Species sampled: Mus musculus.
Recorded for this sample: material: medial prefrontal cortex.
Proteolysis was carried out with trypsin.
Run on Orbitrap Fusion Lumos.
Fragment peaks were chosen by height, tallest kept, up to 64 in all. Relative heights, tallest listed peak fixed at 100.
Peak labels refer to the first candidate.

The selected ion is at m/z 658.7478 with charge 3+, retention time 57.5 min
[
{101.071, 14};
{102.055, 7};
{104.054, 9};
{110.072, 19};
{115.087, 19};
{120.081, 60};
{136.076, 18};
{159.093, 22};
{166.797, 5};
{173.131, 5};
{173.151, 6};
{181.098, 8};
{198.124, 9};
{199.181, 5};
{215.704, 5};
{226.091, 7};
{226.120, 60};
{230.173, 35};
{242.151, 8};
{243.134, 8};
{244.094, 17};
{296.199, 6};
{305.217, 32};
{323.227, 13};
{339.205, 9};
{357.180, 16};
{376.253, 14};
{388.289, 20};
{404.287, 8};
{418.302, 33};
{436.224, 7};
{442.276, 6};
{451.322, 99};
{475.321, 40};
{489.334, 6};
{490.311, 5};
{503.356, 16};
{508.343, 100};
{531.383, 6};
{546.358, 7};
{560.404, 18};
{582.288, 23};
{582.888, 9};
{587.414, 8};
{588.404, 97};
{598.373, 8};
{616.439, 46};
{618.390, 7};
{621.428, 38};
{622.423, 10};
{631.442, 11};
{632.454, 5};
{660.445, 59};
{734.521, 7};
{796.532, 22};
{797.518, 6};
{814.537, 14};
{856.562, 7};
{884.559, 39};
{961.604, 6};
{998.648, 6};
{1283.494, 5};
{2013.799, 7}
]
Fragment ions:
451.322  y1
508.343  y2
621.428  y3
734.521  y4
418.302  b1
475.321  b2
588.404  b3
884.559  b6
560.404  a3
856.562  a6
242.151  int GIA
339.205  int PQI
357.180  int IQD
582.288  int PQIQD
101.071  Imm-Q
305.217  tag ion
Suggested sequence: (tmtpro)-LGIAPQIQDLLGK(tmtpro), confident, 99%
Elemental formula: C78[13C]14H158N18[15N]4O24 | Mass error: +2.3 ppm | Backbone bonds with an ion: 8 of 12 | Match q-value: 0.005 | From protein: Ras GTPase-activating-like protein IQGAP2 (Iqgap2, Q3UQ44) | Location: 159-171 | Taxon: Mus musculus | Observed mass: 1973.222 Da | Stretches of unproven order: A4-Q6, I7-D9